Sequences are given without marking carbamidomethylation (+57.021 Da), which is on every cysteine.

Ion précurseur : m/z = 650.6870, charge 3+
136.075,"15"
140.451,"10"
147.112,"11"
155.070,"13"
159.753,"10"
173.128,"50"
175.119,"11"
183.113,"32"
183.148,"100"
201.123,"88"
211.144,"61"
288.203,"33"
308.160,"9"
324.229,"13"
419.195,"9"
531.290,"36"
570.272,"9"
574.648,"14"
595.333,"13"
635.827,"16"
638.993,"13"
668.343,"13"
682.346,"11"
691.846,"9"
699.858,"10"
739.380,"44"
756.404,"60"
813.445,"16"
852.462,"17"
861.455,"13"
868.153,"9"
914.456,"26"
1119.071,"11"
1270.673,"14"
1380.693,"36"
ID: EVPLLQSLW(+31.99)LAHNEIR (0.85)
Chemical formula: C88H140N24O26; Calculated monoisotopic mass: 1949.0371 Da; Matched intensity: 69%; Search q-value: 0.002; Species: Homo sapiens
Identified fragments: 175.119 is y1, 183.148 is int(PL-CO), 201.123 is a2, 211.144 is int(PL), 288.203 is y2, 308.160 is b3-H2O, 324.229 is int(PLL), 531.290 is y4, 574.648 is y14+++, 635.827 is y10++, 668.343 is y5, 699.858 is y11++, 739.380 is y6, 756.404 is y12++, 852.462 is y7, 861.455 is y14++, 1270.673 is y10, 1380.693 is y11-H2O

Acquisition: Source species: Homo sapiens. Experimental condition: material: cerebrospinal fluid. Digestion was done with trypsin. Instrument of acquisition: Q Exactive. Note that fragments of known charge are reported as if singly charged.